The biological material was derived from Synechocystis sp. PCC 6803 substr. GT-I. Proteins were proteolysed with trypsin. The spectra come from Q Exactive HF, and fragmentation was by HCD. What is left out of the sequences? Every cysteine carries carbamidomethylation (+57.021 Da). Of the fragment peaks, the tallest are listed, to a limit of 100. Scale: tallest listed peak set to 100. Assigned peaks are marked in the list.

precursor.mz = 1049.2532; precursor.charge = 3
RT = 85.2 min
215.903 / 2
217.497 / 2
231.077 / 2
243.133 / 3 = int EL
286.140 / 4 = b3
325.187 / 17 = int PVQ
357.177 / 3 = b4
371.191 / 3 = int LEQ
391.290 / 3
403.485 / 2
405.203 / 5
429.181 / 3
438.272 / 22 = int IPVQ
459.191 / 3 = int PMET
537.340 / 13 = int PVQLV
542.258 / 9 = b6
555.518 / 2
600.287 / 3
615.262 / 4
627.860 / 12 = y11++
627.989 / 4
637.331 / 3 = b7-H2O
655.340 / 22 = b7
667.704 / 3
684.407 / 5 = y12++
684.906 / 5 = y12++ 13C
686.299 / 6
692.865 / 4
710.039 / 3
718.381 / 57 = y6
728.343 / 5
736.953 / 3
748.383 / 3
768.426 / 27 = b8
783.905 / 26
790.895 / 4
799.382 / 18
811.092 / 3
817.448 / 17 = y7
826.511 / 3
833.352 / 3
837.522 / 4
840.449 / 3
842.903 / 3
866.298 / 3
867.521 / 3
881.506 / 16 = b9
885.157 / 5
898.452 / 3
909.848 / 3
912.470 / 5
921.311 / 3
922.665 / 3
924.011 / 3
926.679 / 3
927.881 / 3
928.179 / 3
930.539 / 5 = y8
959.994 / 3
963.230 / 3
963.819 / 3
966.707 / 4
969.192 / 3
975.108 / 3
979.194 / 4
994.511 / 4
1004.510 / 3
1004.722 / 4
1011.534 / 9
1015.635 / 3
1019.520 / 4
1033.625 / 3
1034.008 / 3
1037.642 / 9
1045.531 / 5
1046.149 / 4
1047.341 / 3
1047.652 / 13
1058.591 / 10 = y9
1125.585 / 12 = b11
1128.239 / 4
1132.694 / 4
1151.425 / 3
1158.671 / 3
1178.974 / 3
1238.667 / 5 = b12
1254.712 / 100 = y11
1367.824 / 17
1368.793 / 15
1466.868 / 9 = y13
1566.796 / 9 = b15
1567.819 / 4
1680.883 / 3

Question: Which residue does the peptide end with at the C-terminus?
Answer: Lysine, i.e. K.

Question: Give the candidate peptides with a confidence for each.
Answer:
1. DIGAGQLILN(deam)ELEQALVIPVQLVPMETLK (good)

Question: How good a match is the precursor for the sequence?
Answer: By calculation the m/z is 1049.2525, which means an error of +0.7 ppm.

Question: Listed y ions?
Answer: y6, y7, y8, y9, y11, y12 and y13.

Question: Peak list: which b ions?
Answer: b3, b4, b6, b7, b8, b9, b11, b12 and b15.